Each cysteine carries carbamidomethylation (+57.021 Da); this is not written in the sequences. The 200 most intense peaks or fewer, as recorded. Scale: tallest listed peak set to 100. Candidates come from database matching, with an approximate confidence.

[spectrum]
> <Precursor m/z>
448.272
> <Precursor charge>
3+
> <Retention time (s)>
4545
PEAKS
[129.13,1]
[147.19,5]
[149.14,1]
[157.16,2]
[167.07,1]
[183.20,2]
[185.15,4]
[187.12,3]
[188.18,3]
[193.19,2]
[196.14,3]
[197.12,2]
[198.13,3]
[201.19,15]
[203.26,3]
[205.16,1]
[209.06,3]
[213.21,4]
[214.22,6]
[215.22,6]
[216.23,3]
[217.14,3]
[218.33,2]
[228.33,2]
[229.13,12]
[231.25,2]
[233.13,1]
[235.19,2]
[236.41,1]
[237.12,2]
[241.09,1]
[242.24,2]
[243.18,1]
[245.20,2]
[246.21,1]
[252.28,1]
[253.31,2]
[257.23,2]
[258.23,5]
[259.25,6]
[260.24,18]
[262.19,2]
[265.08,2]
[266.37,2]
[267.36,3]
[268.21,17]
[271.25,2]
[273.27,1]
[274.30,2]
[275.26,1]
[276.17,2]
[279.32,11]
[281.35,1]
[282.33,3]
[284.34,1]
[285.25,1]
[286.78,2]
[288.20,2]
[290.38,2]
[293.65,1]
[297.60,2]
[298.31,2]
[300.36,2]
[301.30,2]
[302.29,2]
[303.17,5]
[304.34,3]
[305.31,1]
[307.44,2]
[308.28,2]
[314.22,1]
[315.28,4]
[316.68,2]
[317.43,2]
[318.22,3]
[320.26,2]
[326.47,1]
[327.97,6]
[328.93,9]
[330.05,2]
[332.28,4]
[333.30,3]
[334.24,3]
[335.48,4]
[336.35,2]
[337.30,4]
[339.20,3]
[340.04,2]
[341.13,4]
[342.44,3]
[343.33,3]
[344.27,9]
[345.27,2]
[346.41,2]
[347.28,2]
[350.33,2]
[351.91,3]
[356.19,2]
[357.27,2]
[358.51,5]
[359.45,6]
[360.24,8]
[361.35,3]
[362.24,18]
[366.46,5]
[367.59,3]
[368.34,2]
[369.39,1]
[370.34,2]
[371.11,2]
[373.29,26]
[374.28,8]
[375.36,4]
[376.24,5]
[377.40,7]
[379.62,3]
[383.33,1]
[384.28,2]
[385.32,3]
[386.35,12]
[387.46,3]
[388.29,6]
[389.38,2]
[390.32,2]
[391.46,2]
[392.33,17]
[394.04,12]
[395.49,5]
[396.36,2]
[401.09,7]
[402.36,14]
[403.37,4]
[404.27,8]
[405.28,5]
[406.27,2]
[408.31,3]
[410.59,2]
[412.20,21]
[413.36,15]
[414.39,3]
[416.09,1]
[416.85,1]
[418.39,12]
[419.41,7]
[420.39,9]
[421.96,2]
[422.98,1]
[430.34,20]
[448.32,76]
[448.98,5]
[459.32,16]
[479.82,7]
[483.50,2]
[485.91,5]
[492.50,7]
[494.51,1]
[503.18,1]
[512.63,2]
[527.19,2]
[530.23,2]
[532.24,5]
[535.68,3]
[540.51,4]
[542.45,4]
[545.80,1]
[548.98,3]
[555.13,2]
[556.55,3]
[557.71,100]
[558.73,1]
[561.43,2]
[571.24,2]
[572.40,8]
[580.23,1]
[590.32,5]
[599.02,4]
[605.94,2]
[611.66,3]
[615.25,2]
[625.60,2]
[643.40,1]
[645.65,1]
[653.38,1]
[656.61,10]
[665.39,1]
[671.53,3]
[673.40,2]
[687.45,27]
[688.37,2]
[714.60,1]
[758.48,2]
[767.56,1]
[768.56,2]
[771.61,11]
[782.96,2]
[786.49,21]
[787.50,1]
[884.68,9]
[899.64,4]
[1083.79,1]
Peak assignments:
  147.19 y1 +K
  260.24 y2 +I
  373.29 y3 +L
  279.32 y5(2+) +LA
  656.61 y6 +V
  328.93 y6(2+)
  771.61 y7 +D
  386.35 y7(2+)
  884.68 y8 +L
  229.13 b2 +DL
  360.24 b3 +M
  459.32 b4 +V
  572.40 b5 +L
  687.45 b6 +D
  344.27 b6(2+)
  786.49 b7 +V
  394.04 b7(2+)
  899.64 b8 +L
  201.19 a2
  332.28 a3
  557.71 y10(2+) or y5
  374.28 y3 13C
  688.37 b6 13C
  787.50 b7 13C
Ranked matches:
1. DLMVLDVLALIK [firm]
Elemental formula: C62H111N13O17S; Cleavages seen: 10 of 11; Precursor neutral mass: 1341.794 Da; Residues whose order the peaks leave open: D1-L2

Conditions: enzyme=trypsin. Low-resolution MS/MS; allow 0.5 m/z on fragment masses.